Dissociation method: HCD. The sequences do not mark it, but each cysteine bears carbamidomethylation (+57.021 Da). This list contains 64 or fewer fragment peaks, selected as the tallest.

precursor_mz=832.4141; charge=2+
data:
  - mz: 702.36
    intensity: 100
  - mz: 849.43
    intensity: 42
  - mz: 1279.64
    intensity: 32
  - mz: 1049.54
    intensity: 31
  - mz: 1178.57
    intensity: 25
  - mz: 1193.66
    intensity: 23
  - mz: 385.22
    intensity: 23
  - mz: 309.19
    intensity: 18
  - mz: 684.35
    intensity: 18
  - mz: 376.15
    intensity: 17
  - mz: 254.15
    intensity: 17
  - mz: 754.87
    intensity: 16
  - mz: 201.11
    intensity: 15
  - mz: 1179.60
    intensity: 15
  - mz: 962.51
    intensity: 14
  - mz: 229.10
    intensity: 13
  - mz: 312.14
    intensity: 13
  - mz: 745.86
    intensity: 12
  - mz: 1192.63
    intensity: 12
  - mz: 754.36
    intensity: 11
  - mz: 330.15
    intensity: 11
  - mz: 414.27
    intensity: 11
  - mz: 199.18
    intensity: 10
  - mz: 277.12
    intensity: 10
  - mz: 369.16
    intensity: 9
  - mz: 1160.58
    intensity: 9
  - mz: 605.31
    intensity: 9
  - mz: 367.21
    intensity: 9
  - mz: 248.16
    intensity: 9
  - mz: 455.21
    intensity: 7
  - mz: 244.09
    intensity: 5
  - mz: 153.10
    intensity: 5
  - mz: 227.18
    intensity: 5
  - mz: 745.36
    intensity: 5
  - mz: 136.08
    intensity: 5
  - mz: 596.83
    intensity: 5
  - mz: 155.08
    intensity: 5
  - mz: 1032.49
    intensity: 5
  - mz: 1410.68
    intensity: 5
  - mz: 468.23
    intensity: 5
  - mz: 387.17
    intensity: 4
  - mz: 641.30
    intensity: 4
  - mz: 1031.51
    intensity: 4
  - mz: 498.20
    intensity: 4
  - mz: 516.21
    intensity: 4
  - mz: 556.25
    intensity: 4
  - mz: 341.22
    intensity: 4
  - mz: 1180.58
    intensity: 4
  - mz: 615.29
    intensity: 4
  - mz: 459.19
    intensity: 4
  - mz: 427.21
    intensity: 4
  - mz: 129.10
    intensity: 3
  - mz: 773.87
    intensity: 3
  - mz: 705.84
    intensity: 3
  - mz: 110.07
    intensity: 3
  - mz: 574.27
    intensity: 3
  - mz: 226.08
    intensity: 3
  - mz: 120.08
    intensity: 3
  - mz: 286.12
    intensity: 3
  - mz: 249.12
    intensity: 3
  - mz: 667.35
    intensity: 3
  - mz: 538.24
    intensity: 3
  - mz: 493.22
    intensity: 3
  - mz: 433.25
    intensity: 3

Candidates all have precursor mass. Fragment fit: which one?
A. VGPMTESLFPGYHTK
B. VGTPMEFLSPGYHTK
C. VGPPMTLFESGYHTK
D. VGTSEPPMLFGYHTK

The answer is A, VGPMTESLFPGYHTK. Matching the b and y ions to the spectrum gives 14 for A, 8 for B, 7 for C and 4 for D.

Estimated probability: 0.99
Assigned peaks:
- 110.07: immonium H
- 120.08: immonium F
- 129.10: a2
- 136.08: immonium Y
- 155.08: GP internal
- 201.11: PM-28 internal
- 229.10: PM internal
- 248.16: y2
- 254.15: b3
- 286.12: GPM internal
- 312.14: PMT-18 internal
- 330.15: PMT internal
- 367.21: y3-18
- 385.22: y3
- 387.17: GPMT internal
- 455.21: PGYH internal
- 459.19: PMTE internal
- 468.23: b5-18
- 556.25: PGYHT internal
- 605.31: y5
- 615.29: b6
- 684.35: y6-18
- 702.36: y6
- 705.84: y12^2+
- 745.36: y13-18^2+
- 745.86: y13-17^2+
- 754.36: y13^2+
- 754.87: y13^2+ 13C
- 773.87: y14-18^2+
- 849.43: y7
- 962.51: y8
- 1031.51: y9-18
- 1049.54: y9
- 1160.58: y10-18
- 1178.57: y10
- 1279.64: y11
- 1410.68: y12